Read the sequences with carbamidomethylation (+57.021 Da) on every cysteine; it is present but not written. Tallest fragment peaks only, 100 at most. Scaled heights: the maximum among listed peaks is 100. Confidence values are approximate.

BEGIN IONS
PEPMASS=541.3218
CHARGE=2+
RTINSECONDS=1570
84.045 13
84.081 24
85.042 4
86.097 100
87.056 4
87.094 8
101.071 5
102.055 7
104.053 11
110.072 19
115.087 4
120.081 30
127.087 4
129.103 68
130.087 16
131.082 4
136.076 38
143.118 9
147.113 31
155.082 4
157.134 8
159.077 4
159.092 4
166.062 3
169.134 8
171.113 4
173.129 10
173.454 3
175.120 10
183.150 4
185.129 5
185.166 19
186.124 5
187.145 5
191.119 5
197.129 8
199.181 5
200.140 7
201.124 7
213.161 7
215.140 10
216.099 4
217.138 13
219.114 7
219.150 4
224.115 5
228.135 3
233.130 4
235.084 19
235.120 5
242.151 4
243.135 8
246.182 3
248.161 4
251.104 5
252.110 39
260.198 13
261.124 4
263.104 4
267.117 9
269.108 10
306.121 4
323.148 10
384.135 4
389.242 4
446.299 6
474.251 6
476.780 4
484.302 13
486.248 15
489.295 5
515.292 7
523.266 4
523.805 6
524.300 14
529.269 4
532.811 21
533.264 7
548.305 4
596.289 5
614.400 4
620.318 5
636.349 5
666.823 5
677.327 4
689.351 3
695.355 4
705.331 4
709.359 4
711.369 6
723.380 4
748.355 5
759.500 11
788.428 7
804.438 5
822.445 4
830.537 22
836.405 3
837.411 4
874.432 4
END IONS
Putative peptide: NHASLISVLK (secure, 99%)
Mods: none | Calculated monoisotopic mass: 1080.6291 Da | Bond coverage: 8 of 9 | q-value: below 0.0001 | Observed mass: 1080.629 Da
Peaks accounted for: y1 (147.11) | y2 (260.20) | y4 (446.30) | y7 (759.50) | y8 (830.54) | y9++ (484.30) | b2 (252.11) | b3 (323.15) | b5 (523.27) | b6 (636.35) | b7 (723.38) | b8 (822.45) | y1-H2O (129.10) | y1-NH3 (130.09) | b2-NH3 (235.08) | b3-NH3 (306.12) | b8-H2O (804.44) | a1 (87.06) | a2 (224.12) | p-NH3++ (532.81) | imm K-NH3 (84.08) | imm L/I (86.10) | imm H (110.07)

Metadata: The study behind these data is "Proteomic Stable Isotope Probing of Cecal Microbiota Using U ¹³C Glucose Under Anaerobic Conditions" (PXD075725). Proteins were cut into peptides with trypsin. Fragmentation: HCD; instrument: Orbitrap Fusion Lumos.